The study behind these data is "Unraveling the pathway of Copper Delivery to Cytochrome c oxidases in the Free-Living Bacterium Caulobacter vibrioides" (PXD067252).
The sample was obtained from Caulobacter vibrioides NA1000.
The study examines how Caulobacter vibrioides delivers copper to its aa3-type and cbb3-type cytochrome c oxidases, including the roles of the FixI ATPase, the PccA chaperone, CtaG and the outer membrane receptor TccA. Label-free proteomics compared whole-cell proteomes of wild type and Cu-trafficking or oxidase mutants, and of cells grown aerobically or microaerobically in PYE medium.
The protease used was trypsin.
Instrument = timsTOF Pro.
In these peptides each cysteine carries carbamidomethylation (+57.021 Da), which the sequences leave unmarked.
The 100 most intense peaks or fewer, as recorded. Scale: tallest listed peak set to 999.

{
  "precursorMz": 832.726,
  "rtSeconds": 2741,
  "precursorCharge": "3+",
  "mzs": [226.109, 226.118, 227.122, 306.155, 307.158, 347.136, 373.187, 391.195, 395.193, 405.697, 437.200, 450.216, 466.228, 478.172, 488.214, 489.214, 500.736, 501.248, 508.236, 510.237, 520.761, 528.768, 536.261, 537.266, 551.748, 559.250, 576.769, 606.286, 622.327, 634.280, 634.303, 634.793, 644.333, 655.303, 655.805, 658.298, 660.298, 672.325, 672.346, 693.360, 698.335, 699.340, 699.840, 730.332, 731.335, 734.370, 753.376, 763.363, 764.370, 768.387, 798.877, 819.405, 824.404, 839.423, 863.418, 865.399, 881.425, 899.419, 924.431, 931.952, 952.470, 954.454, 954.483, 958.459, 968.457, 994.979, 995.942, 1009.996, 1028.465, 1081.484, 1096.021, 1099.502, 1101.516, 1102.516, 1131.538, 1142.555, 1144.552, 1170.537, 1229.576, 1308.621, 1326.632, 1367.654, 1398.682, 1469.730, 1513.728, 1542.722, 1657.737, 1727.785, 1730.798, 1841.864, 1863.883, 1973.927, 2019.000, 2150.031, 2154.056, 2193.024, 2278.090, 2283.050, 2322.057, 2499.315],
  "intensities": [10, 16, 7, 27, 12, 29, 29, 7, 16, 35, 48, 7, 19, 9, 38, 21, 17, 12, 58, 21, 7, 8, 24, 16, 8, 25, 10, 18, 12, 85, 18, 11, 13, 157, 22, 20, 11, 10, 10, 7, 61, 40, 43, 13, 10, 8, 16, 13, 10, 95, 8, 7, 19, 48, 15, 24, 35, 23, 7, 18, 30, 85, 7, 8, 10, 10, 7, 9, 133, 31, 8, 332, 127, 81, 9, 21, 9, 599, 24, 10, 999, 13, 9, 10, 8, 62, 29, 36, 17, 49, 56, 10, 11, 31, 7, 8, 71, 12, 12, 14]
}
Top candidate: SMQMRPPAEAAPQFDALFAMMR (confidence 0.99)
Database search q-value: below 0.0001; From protein: site-specific DNA-methyltransferase (adenine-specific) (CCNA_00869, A0A0H3C6H9); Residues: 214-235; Precursor neutral mass: 2495.156 Da
Peaks accounted for: int. PQ 226.118, y2 306.155, y2 isotope 307.158, b3 347.136, int. PQF 373.187, int. PPAE 395.193, y3 437.200, b8^2 450.216, int. PPAEA 466.228, b4 478.172, int. PQFD 488.214, int. PQFD isotope 489.214, y4 508.236, int. PPAEAA 537.266, int. PQFDA 559.250, b11-18^2 576.769, y10-18^2 606.286, b5 634.280, b12^2 634.303, y5 655.303, b13^2 698.335, y6 768.387, y7 839.423, b8 899.419, y17^2 931.952, y8 954.454, b18^2 994.979, y18^2 1009.996, b9 1028.465, b10-18 1081.484, b20^2 1096.021, b10 1099.502, y9 1101.516, y9 isotope 1102.516, b11 1170.537, y10 1229.576, y11-18 1308.621, y11 1326.632, b14 1542.722, b15 1657.737, b17 1841.864, y18 2019.000, y19 2150.031, y20 2278.090, b21 2322.057